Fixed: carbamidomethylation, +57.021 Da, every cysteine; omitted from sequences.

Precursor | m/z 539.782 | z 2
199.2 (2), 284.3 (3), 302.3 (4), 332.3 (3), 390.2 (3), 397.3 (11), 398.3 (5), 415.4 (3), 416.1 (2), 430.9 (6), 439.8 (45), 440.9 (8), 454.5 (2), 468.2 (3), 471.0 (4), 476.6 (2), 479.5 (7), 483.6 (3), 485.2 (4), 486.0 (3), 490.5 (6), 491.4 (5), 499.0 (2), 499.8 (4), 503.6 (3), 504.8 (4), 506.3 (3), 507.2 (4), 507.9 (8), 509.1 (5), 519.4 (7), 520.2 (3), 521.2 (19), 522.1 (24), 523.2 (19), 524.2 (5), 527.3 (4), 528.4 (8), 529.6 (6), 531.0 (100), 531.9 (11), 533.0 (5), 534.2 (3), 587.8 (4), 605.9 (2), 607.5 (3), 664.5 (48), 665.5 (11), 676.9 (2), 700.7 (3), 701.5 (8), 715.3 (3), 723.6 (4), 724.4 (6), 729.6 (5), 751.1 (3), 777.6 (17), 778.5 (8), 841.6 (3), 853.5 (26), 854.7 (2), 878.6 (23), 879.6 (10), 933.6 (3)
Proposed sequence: SLTIGQM(+15.99)QGK (firm)
Mods: oxidation on M7
Theoretical neutral mass: 1077.5488 Da
Intensity explained: 53%
Bond coverage: 6 of 9
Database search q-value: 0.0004
Measured neutral mass: 1077.549 Da
Order not shown by the fragments: S1-L2, Q8-K10
Peak identities:
199.2 2 ?
284.3 3 b3-H2O
302.3 4 b3
332.3 3 y3
390.2 3 ?
397.3 11 b4-H2O
398.3 5 ?
415.4 3 b4
416.1 2 ?
430.9 6 ?
439.8 45 y8++
440.9 8 ?
454.5 2 b5-H2O
468.2 3 ?
471.0 4 ?
476.6 2 ?
479.5 7 y4
483.6 3 ?
485.2 4 ?
486.0 3 ?
490.5 6 ?
491.4 5 ?
499.0 2 ?
499.8 4 ?
503.6 3 ?
504.8 4 ?
506.3 3 ?
507.2 4 ?
507.9 8 ?
509.1 5 ?
519.4 7 ?
520.2 3 ?
521.2 19 ?
522.1 24 ?
523.2 19 ?
524.2 5 ?
527.3 4 ?
528.4 8 ?
529.6 6 ?
531.0 100 precursor-H2O++
531.9 11 ?
533.0 5 ?
534.2 3 ?
587.8 4 ?
605.9 2 ?
607.5 3 y5
664.5 48 y6
665.5 11 y6 13C
676.9 2 ?
700.7 3 ?
701.5 8 ?
715.3 3 ?
723.6 4 ?
724.4 6 ?
729.6 5 b7-H2O
751.1 3 ?
777.6 17 y7
778.5 8 y7 13C
841.6 3 ?
853.5 26 ?
854.7 2 ?
878.6 23 y8
879.6 10 y8 13C
933.6 3 ?

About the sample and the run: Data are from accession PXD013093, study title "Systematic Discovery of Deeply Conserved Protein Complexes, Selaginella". The sample under study is from Selaginella moellendorffii. Experimental condition: run type: fraction series; material: green tissue; extract: native protein extract, size exclusion chromatography; fraction: SEC fraction 33. Protein cleavage by trypsin. The instrument in this experiment was Orbitrap Fusion Lumos. The fragment scans are low resolution (about ±0.5 m/z).